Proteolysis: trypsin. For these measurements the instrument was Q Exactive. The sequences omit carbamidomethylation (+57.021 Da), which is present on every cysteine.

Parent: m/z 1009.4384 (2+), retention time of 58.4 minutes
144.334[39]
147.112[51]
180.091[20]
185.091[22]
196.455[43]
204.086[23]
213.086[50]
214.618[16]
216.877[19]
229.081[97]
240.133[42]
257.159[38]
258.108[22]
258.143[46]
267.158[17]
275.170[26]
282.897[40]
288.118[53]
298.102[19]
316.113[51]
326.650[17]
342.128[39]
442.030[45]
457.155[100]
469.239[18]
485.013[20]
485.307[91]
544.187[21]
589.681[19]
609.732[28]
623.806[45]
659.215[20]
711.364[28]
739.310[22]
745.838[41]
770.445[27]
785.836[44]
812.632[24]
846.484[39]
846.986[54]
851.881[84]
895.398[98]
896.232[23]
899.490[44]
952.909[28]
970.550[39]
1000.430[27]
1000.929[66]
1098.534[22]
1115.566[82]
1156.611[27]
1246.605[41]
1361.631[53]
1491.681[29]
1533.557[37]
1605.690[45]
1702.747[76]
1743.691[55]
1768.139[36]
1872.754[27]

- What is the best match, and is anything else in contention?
  [Acetyl]-ADSPDEDMSEEREPLQK (firm, 99%)

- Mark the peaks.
  147.11 y_1+
185.09 internal SP
213.09 internal PD
229.08 b_2+
257.16 y_2-H2O+
258.14 y_2-NH3+
275.17 y_2+
288.12 a_3+
298.10 b_3-H2O+
316.11 b_3+
342.13 internal PDE
457.16 internal PDED
485.31 y_4+
623.81 y_10++
745.84 y_12++
770.45 y_6+
851.88 y_14++
895.40 y_15++
899.49 y_7+
952.91 y_16++
1000.43 prec-H2O++
1098.53 y_9-NH3+
1115.57 y_9+
1246.61 y_10+
1361.63 y_11+
1533.56 b_13+
1605.69 y_13+
1702.75 y_14+
1743.69 b_15+

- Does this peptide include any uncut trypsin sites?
  1 skipped, after R12.

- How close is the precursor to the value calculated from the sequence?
  We calculate m/z 1009.4364, so the error is +2.0 ppm.

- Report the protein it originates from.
  Tripartite motif containing 35-28 (trim35-28, A0A671WH86), residues 2 to 18.

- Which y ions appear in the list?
  y1, y2, y4, y6, y7, y9, y10, y11, y12, y13, y14, y15 and y16.